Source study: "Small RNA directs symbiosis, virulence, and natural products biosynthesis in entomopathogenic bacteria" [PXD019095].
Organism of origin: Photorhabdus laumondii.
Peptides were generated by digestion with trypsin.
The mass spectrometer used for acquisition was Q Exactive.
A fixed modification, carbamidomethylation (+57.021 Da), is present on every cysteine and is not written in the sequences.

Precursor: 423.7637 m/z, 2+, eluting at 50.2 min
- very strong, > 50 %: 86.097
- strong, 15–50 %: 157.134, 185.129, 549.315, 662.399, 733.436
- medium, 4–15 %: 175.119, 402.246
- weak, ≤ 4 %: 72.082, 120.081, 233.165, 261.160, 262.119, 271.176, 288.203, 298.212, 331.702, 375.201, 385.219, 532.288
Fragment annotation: 175.119 = y1, 288.203 = y2, 402.246 = y3, 549.315 = y4, 662.399 = y5, 331.702 = y5^2, 733.436 = y6, 185.129 = b2, 298.212 = b3, 271.176 = y2-17, 385.219 = y3-17, 532.288 = y4-17, 157.134 = a2, 233.165 = IF-28 internal, 261.160 = IF internal, 262.119 = FN internal, 375.201 = IFN internal, 86.097 = Imm-L/I, 120.081 = Imm-F
Assignment: LAIFNLR [very strong]
Modifications: none | Formula: C40H67N11O9 | Explained intensity: 99% | Bonds covered: 6 of 6 | From protein: Ribonucleoside-diphosphate reductase (nrdA, A0A6L9JM42) | Location: 84-90 | Residues the ladder does not order: none